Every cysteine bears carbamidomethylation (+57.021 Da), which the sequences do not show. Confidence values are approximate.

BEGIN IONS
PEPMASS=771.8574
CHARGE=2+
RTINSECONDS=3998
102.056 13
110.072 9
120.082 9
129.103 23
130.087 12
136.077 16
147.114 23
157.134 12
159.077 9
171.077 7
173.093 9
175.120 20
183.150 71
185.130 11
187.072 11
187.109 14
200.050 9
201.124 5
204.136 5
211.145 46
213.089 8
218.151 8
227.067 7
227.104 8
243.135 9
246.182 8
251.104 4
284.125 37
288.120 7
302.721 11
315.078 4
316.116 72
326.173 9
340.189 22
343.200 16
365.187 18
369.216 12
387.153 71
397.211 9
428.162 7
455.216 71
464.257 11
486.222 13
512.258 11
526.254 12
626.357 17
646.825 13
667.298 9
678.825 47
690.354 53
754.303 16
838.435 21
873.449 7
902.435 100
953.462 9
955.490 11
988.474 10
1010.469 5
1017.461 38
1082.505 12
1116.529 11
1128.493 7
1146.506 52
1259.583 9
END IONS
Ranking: {"ADPIEDPDPEVM[Oxidation]AK": "99%"}
Modified residues: oxidation on M12 | Formula: C65H103N15O26S | Monoisotopic mass: 1541.6919 Da | Mass error: +5.4 ppm | Explained intensity: 56% | Bonds covered: 10 of 13 | Taxon: Homo sapiens | Precursor neutral mass: 1541.700 Da | Residues whose order the peaks leave open: A1-D2, P7-D8, P9-E10
Ions assigned:
  902.44 y8+
  455.22 DPIE internal
  690.35 y6+
  1146.51 y10+
  678.83 y12++
  1017.46 y9+
  284.13 b3+
  147.11 y1+
  129.10 y1-H2O+
  340.19 PIE internal
  838.44 y8-CH4SO+
  365.19 y3+
  626.36 y6-CH4SO+
  646.83 y12-CH4SO++
  102.06 imm. E
  1082.51 y10-CH4SO+
  526.25 b5+
  369.22 a4+
  130.09 y1-NH3+
  187.07 b2+
  464.26 y4+
  953.46 y9-CH4SO+
  667.30 PIEDPD internal
  397.21 b4+
  159.08 a2+
  1259.58 y11+
  326.17 DPI internal
  218.15 y2+
  1128.49 y10-H2O+
  201.12 y2-NH3+

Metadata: The sample comes from Homo sapiens. Fragmented by HCD.